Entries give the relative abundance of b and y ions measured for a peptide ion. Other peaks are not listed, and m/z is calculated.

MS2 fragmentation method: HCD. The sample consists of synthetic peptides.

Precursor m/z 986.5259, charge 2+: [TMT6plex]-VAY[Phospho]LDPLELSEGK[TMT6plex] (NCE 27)
329.239; 30 "b1" / 376.276; 15 "y1" / 400.276; 8 "b2" / 433.297; 23 "y2" / 562.340; 5 "y3" / 643.305; 9 "b3" /
649.372; 11 "y4" / 756.389; 9 "b4" / 762.456; 11 "y5" / 871.416; 100 "b5" / 891.498; 8 "y6" / 1081.553; 4 "b7" /
1101.635; 85 "y8" / 1210.596; 5 "b8" / 1216.662; 6 "y9" / 1323.680; 3 "b9" / 1329.746; 5 "y10" / 1643.813; 6 "y12"

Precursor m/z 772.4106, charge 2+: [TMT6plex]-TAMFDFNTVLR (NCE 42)
175.119; 100 "y1" / 288.203; 17 "y2" / 331.218; 48 "b1" / 387.271; 11 "y3" / 402.255; 51 "b2" / 488.319; 8 "y4" /
533.295; 46 "b3" / 602.362; 6 "y5" / 680.364; 16 "b4" / 749.430; 62 "y6" / 795.391; 76 "b5" / 864.457; 5 "y7" /
942.459; 18 "b6" / 1011.526; 6 "y8" / 1056.502; 13 "b7" / 1142.566; 5 "y9" / 1157.550; 3 "b8" / 1213.603; 8 "y10" /
1256.618; 1 "b9" / 1369.702; 3 "b10"

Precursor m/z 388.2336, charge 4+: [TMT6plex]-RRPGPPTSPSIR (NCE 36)
175.119; 59 "y1" / 232.820; 25 "b4³⁺" / 236.648; 34 "y4²⁺" / 265.171; 100 "b5³⁺" / 271.690; 4 "b2²⁺" / 280.164; 5 "y5²⁺" /
297.522; 32 "b6³⁺" / 320.216; 2 "b3²⁺" / 331.205; 8 "b7³⁺" / 348.727; 10 "b4²⁺" / 360.215; 3 "b8³⁺" / 375.235; 81 "y3" /
386.271; 2 "b1" / 397.253; 11 "b5²⁺" / 445.780; 7 "b6²⁺" / 472.288; 92 "y4" / 496.304; 9 "b7²⁺" / 539.820; 3 "b8²⁺" /
542.372; 2 "b2" / 559.320; 23 "y5" / 660.367; 6 "y6" / 757.420; 2 "y7"

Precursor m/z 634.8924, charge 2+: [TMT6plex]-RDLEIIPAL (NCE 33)
132.102; 2 "y1" / 203.139; 7 "y2" / 300.192; 100 "y3" / 372.216; 23 "b4²⁺" / 386.271; 2 "b1" / 413.276; 4 "y4" /
428.758; 34 "b5²⁺" / 485.300; 65 "b6²⁺" / 501.298; 4 "b2" / 533.827; 21 "b7²⁺" / 569.345; 23 "b8²⁺" / 743.425; 10 "b4" /
856.509; 23 "b5" / 969.593; 47 "b6"

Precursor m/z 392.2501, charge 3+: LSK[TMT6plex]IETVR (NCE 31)
175.119; 38 "y1" / 201.123; 12 "b2" / 274.187; 4 "y2" / 279.694; 1 "b3²⁺" / 375.235; 35 "y3" / 487.813; 53 "y6²⁺" /
504.278; 49 "y4" / 531.329; 100 "y7²⁺" / 558.381; 36 "b3" / 617.362; 24 "y5"

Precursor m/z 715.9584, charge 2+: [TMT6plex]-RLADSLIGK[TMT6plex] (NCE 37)
330.236; 2 "y4²⁺" / 376.276; 20 "y1" / 386.271; 24 "b1" / 433.297; 35 "y2" / 499.355; 3 "b2" / 546.381; 15 "y3" /
570.393; 6 "b3" / 659.465; 6 "y4" / 685.419; 100 "b4" / 746.497; 72 "y5" / 772.451; 3 "b5" / 861.524; 5 "y6" /
885.536; 5 "b6" / 932.561; 6 "y7" / 998.620; 4 "b7" / 1045.646; 12 "y8" / 1055.641; 4 "b8"

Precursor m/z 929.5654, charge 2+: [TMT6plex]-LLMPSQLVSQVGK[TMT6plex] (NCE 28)
343.254; 30 "b1" / 376.276; 8 "y1" / 433.297; 25 "y2" / 456.338; 49 "b2" / 532.366; 11 "y3" / 587.379; 100 "b3" /
636.380; 6 "y10²⁺" / 660.424; 5 "y4" / 684.432; 1 "b4" / 701.900; 4 "y11²⁺" / 747.456; 19 "y5" / 758.442; 2 "y12²⁺" /
771.464; 3 "b5" / 846.525; 10 "y6" / 899.522; 7 "b6" / 959.609; 7 "y7" / 1012.606; 7 "b7" / 1087.667; 2 "y8" /
1111.675; 9 "b8" / 1174.699; 2 "y9" / 1198.707; 2 "b9" / 1271.752; 52 "y10" / 1326.765; 3 "b10" / 1402.793; 10 "y11" /
1425.834; 5 "b11" / 1482.855; 2 "b12" / 1515.877; 7 "y12"

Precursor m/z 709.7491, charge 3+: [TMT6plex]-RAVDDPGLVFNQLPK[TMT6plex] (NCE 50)
193.639; 8 "b1²⁺" / 229.158; 5 "b2²⁺" / 237.168; 4 "y2²⁺" / 278.692; 3 "b3²⁺" / 336.206; 45 "b4²⁺" / 376.276; 47 "y1" /
386.271; 17 "b1" / 393.719; 94 "b5²⁺" / 442.245; 8 "b6²⁺" / 457.308; 4 "b2" / 470.756; 21 "b7²⁺" / 473.328; 100 "y2" /
527.298; 6 "b8²⁺" / 556.377; 7 "b3" / 576.832; 1 "b9²⁺" / 586.413; 5 "y3" / 671.404; 44 "b4" / 771.417; 2 "b12²⁺" /
786.431; 82 "b5" / 883.484; 2 "b6" / 940.505; 21 "b7" / 1053.589; 6 "b8"

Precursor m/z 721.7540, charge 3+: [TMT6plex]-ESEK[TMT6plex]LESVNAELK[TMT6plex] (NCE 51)
359.213; 100 "b1" / 376.276; 93 "y1" / 446.245; 61 "b2" / 466.776; 28 "b4²⁺" / 489.360; 47 "y2" / 523.318; 16 "b5²⁺" /
575.287; 90 "b3" / 587.840; 46 "b6²⁺" / 618.402; 16 "y3" / 631.356; 26 "b7²⁺" / 680.890; 6 "b8²⁺" / 689.440; 14 "y4" /
737.911; 18 "b9²⁺" / 803.482; 9 "y5" / 859.509; 7 "y11²⁺" / 932.545; 17 "b4" / 1045.629; 7 "b5" / 1174.672; 9 "b6" /
1261.704; 3 "b7"

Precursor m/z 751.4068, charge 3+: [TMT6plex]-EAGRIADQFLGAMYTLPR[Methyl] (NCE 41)
189.135; 40 "y1" / 286.187; 19 "y2" / 322.190; 24 "b4²⁺" / 359.213; 17 "b1" / 399.271; 7 "y3" / 414.250; 5 "b6²⁺" /
430.250; 8 "b2" / 471.764; 100 "b7²⁺" / 487.271; 5 "b3" / 500.319; 13 "y4" / 535.793; 23 "b8²⁺" / 609.327; 31 "b9²⁺" /
663.382; 10 "y5" / 665.869; 14 "b10²⁺" / 694.380; 57 "b11²⁺" / 729.899; 70 "b12²⁺" / 794.423; 9 "y6" / 795.419; 33 "b13²⁺" /
865.460; 10 "y7" / 876.951; 9 "b14²⁺" / 922.482; 29 "y8" / 942.521; 13 "b7" / 1035.566; 13 "y9" / 1070.579; 4 "b8" /
1182.634; 7 "y10" / 1310.693; 12 "y11"

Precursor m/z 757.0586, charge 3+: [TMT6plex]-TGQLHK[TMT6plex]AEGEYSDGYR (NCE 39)
175.119; 60 "y1" / 331.218; 12 "b1" / 338.182; 3 "y2" / 383.724; 2 "b5²⁺" / 388.239; 19 "b2" / 395.204; 100 "y3" /
510.231; 4 "y4" / 516.298; 55 "b3" / 562.353; 8 "b6²⁺" / 597.263; 3 "y5" / 597.872; 2 "b7²⁺" / 629.382; 26 "b4" /
662.393; 5 "b8²⁺" / 690.904; 2 "b9²⁺" / 755.425; 5 "b10²⁺" / 760.326; 10 "y6" / 766.441; 16 "b5" / 946.390; 15 "y8" /
1075.433; 5 "y9" / 1146.470; 12 "y10" / 1503.728; 2 "y11"

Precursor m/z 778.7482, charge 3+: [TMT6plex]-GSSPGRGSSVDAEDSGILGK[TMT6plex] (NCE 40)
287.192; 6 "b1" / 374.224; 7 "b2" / 376.276; 22 "y1" / 386.219; 9 "b6²⁺" / 414.730; 2 "b7²⁺" / 433.297; 63 "y2" /
458.246; 2 "b8²⁺" / 461.256; 23 "b3" / 501.762; 5 "b9²⁺" / 546.381; 60 "y3" / 551.296; 5 "b10²⁺" / 559.816; 7 "y9²⁺" /
608.810; 100 "b11²⁺" / 615.330; 7 "b5" / 644.328; 7 "b12²⁺" / 659.465; 8 "y4" / 708.849; 13 "b13²⁺" / 716.487; 15 "y5" /
766.363; 55 "b14²⁺" / 771.431; 2 "b6" / 803.519; 36 "y6" / 809.879; 12 "b15²⁺" / 838.390; 37 "b16²⁺" / 894.932; 13 "b17²⁺" /
915.485; 1 "b8" / 918.546; 13 "y7" / 937.495; 6 "y17²⁺" / 951.474; 5 "b18²⁺" / 979.984; 2 "b19²⁺" / 981.010; 2 "y18²⁺" /
1002.517; 1 "b9" / 1024.526; 2 "y19²⁺" / 1047.588; 6 "y8" / 1101.585; 2 "b10" / 1118.625; 26 "y9" / 1216.612; 17 "b11" /
1233.652; 4 "y10" / 1287.649; 1 "b12" / 1332.721; 1 "y11" / 1416.692; 3 "b13" / 1531.719; 7 "b14" / 1563.806; 1 "y14" /
1675.772; 3 "b16" / 1788.856; 2 "b17" / 1873.982; 1 "y17"

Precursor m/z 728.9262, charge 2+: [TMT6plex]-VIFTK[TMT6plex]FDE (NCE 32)
329.239; 56 "b1" / 442.323; 28 "b2" / 524.352; 19 "b5²⁺" / 589.391; 10 "b3" / 597.886; 12 "b6²⁺" / 655.400; 100 "b7²⁺" /
690.439; 7 "b4" / 767.414; 8 "y4" / 868.461; 16 "y5" / 1015.530; 20 "y6" / 1128.614; 29 "y7"

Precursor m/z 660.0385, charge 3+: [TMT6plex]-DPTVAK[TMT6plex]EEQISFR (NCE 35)
175.119; 30 "y1" / 322.187; 4 "y2" / 345.197; 100 "b1" / 409.219; 4 "y3" / 535.834; 13 "b6²⁺" / 543.298; 4 "b3" /
600.355; 9 "b7²⁺" / 642.366; 4 "b4" / 650.362; 9 "y5" / 664.877; 13 "b8²⁺" / 668.875; 4 "y9²⁺" / 728.906; 17 "b9²⁺" /
785.448; 4 "b10²⁺" / 817.459; 43 "y12²⁺" / 828.964; 4 "b11²⁺" / 902.498; 4 "b12²⁺"